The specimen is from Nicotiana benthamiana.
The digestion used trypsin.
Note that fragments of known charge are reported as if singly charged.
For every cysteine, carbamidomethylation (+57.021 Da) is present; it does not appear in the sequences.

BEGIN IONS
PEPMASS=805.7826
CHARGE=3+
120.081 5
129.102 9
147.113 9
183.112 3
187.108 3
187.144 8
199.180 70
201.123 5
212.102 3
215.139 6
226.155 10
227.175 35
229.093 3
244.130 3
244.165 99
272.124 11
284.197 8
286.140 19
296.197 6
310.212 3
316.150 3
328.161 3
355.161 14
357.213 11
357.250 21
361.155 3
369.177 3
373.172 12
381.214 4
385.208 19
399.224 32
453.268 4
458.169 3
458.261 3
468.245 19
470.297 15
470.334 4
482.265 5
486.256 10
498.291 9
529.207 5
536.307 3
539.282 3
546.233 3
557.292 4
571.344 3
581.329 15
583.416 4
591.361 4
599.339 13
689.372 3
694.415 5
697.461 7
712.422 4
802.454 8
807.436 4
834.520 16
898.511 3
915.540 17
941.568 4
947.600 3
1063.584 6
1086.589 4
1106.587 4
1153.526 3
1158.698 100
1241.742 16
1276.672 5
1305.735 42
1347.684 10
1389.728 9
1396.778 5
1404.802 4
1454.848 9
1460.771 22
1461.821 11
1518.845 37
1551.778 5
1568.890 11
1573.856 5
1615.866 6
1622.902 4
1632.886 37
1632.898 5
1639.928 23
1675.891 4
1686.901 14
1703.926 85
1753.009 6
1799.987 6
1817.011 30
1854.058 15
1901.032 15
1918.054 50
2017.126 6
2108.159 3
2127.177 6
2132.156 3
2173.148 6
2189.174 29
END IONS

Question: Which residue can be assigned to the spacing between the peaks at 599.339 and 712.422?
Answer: The difference is 113.083, which corresponds to leucine or isoleucine (L/I), residue mass 113.084.

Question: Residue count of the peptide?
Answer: 23 amino acid residues.

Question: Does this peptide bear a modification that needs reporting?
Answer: Yes. What should be reported: oxidation on M13.

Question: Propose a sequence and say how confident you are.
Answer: LLGDVTIANGGVM[+15.9949]PNIHNLLLPK
Estimated probability: 99%
Not ruled out: -

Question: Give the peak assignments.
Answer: 129.10 y1-H2O, 147.11 y1, 183.11 internal-VT-H2O, 187.14 internal-TI-CO, 199.18 a2, 201.12 internal-VT, 212.10 internal-PN, 215.14 internal-TI, 226.16 y2-H2O, 227.18 b2, 229.09 internal-NGG, 244.17 y2, 272.12 internal-GDV, 284.20 b3, 286.14 internal-LGD, 316.15 internal-DVT, 328.16 internal-NGGV, 357.25 y3, 361.16 internal-GGVM[+15.9949], 373.17 internal-GDVT, 381.21 b4-H2O, 385.21 internal-LGDV, 399.22 b4, 470.30 a5, 470.33 y4, 498.29 b5, 571.34 y10-NH3 2+, 581.33 b6-H2O, 583.42 y5, 599.34 b6, 689.37 internal-PNIHNL, 694.42 b7-H2O, 697.46 y6, 712.42 b7, 834.52 y7, 947.60 y8, 1086.59 b21 2+, 1158.70 y10, 1241.74 y11-CH4SO, 1305.74 y11, 1404.80 y12, 1454.85 y14-CH4SO, 1461.82 y13, 1518.85 y14, 1568.89 y15-CH4SO, 1615.87 y15-NH3, 1632.89 y15, 1639.93 y16-CH4SO, 1686.90 y16-NH3, 1703.93 y16, 1753.01 y17-CH4SO, 1799.99 y17-NH3, 1817.01 y17, 1854.06 y18-CH4SO, 1901.03 y18-NH3, 1918.05 y18, 2017.13 y19, 2132.16 y20, 2189.17 y21

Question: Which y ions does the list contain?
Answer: y1, y2, y3, y4, y5, y6, y7, y8, y10, y11, y12, y13, y14, y15, y16, y17, y18, y19, y20 and y21.